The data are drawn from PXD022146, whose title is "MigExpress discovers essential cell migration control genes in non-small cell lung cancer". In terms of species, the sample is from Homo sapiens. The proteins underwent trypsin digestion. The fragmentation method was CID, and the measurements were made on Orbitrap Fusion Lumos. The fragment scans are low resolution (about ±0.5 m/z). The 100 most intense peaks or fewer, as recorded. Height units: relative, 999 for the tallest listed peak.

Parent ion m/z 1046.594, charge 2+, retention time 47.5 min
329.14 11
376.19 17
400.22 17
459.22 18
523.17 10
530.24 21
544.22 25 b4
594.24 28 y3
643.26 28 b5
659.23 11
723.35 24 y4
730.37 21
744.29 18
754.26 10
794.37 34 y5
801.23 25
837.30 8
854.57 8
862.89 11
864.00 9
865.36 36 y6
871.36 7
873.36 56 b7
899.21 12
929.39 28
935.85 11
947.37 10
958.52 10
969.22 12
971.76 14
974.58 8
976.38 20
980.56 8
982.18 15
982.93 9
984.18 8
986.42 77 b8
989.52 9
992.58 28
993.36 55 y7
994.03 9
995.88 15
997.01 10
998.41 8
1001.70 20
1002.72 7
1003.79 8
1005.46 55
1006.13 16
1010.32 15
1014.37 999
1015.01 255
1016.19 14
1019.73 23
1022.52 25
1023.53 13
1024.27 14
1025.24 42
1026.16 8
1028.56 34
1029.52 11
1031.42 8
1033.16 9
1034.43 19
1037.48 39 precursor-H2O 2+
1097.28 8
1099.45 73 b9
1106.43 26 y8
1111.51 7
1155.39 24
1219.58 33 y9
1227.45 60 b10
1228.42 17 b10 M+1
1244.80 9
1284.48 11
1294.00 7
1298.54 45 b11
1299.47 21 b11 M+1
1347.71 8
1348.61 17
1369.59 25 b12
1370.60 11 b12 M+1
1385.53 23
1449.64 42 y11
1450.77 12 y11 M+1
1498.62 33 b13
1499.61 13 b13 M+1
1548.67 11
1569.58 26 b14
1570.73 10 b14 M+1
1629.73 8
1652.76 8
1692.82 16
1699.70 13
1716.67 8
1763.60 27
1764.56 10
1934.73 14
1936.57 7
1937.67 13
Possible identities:
1. (+229.16)-VAGSVTELIQAAEAM(+15.99)K(+229.16) | almost certain
PTMs: a TMT 6/10/11-plex tag on the N-terminus, oxidation on M15 and a TMT 6/10/11-plex tag on K16
Elemental formula: C85[13C]8H160N20[15N]2O29S
Explained intensity: 27%
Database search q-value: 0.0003
Taxon: Homo sapiens
Observed mass: 2091.173 Da
Order taken from the database: V1-S4, T6-E7, M15-K16